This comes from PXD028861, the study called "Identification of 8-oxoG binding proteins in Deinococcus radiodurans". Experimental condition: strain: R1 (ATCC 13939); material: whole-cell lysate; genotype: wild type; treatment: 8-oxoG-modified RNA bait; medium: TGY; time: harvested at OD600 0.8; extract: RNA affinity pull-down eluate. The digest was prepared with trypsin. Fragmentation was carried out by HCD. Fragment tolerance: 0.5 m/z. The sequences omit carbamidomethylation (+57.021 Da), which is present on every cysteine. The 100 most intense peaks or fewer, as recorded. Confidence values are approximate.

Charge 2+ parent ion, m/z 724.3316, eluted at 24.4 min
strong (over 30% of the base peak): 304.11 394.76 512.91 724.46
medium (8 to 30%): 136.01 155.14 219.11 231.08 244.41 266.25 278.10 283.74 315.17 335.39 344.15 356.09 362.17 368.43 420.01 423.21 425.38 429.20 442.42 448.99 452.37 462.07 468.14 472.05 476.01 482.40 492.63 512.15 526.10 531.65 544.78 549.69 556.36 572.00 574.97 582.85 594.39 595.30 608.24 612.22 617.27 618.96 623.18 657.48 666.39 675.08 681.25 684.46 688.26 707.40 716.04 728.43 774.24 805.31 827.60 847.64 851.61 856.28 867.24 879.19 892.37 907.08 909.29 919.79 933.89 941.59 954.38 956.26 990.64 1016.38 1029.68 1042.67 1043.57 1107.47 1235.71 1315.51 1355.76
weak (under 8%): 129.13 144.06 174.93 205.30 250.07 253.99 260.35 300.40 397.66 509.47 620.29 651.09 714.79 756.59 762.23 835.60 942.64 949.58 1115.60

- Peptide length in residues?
  Its length is 13 residues.

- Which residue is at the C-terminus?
  Arginine, i.e. R.

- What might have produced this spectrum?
  AGNYTNVATHDER
Estimated confidence: firm

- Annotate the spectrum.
  174.93 = y1 +R, 304.11 = y2 +E, 556.36 = y4 +HD, 657.48 = y5 +T, 728.43 = y6 +A, 827.60 = y7 +V, 941.59 = y8 +N, 1042.67 = y9 +T, 129.13 = b2 +AG, 1029.68 = b10, 512.91 = y9-H2O++, 136.01 = immonium Y, 942.64 = y8 isotope

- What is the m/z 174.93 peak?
  m/z 174.93, ion y1, the last residue (R), charge 1+.

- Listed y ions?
  y1, y2, y4, y5, y6, y7, y8 and y9.